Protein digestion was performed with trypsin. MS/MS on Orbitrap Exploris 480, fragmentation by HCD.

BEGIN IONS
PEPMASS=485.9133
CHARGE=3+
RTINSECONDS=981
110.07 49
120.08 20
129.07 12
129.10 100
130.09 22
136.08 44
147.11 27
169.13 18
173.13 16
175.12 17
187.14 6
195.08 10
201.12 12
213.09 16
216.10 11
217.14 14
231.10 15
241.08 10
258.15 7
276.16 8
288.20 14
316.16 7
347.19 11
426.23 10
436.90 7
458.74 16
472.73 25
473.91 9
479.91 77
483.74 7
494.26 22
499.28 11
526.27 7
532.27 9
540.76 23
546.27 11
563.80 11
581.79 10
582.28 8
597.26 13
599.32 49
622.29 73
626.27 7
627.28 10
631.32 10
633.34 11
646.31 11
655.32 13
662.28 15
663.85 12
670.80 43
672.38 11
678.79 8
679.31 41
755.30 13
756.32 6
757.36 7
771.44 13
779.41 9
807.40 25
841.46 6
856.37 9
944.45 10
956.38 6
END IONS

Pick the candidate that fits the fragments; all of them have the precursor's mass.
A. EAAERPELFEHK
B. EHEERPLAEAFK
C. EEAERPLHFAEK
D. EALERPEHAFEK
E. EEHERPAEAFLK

C = EEAERPLHFAEK. Matched b and y ions per candidate: 3 for A, 5 for B, 11 for C, 8 for D and 4 for E.

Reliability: secure, 99%
Peak annotations: [(110.07, "Imm-H"), (120.08, "Imm-F"), (129.10, "y1-H2O"), (130.09, "y1-NH3"), (147.11, "y1"), (231.10, "a2"), (241.08, "b2-H2O"), (258.15, "y2-H2O"), (276.16, "y2"), (316.16, "y5++"), (347.19, "y3"), (472.73, "b8-H2O++"), (479.91, "prec-H2O+++"), (494.26, "y4"), (499.28, "y8++"), (546.27, "b9-H2O++"), (563.80, "y9++"), (581.79, "b10-H2O++"), (582.28, "b10-NH3++"), (597.26, "b5-H2O"), (599.32, "y10++"), (631.32, "y5"), (646.31, "b11-H2O++"), (663.85, "y11++"), (807.40, "b7-H2O"), (841.46, "y7"), (944.45, "b8-H2O")]